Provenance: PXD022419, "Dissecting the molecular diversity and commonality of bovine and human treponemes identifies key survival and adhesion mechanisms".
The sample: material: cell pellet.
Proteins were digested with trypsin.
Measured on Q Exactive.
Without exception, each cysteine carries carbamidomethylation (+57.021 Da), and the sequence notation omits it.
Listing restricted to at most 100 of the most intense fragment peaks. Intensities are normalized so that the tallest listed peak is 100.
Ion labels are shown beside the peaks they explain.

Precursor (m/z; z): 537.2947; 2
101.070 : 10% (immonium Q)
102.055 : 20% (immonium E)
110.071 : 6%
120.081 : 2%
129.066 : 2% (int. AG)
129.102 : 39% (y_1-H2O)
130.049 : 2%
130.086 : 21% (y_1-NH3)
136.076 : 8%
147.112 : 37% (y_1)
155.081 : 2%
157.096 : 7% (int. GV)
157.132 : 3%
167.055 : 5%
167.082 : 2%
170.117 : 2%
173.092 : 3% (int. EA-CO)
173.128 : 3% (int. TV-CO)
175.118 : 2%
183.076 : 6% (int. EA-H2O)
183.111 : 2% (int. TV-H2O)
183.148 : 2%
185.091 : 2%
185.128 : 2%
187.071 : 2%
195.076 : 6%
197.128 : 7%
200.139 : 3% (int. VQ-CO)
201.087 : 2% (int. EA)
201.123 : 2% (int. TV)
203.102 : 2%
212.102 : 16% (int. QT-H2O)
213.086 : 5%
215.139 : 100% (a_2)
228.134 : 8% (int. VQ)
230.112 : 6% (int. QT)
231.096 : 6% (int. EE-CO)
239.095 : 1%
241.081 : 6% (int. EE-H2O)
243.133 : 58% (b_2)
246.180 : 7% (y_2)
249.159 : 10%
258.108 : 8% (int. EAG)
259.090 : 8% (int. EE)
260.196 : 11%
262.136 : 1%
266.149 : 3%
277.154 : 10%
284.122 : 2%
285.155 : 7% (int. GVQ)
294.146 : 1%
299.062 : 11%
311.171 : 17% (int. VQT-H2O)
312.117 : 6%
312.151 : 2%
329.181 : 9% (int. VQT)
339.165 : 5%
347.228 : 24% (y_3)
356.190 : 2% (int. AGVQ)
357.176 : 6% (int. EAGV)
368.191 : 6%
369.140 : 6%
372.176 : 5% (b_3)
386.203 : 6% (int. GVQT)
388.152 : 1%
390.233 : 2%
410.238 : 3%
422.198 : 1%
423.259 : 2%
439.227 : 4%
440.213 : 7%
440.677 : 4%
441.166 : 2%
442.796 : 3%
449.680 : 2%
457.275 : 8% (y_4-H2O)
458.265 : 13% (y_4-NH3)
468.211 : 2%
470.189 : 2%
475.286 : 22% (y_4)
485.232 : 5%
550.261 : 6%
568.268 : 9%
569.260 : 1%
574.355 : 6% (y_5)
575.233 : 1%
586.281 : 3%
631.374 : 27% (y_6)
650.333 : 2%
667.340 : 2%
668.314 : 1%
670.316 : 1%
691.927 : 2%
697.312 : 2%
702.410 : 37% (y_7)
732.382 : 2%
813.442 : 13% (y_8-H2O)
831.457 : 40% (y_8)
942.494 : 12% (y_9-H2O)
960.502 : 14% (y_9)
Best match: IEEAGVQTVK - 99%
Modifications: none
Precursor mass error: -1.5 ppm
Intensity explained: 76%
Bonds covered: 9 of 9
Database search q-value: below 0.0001
Precursor neutral mass: 1072.575 Da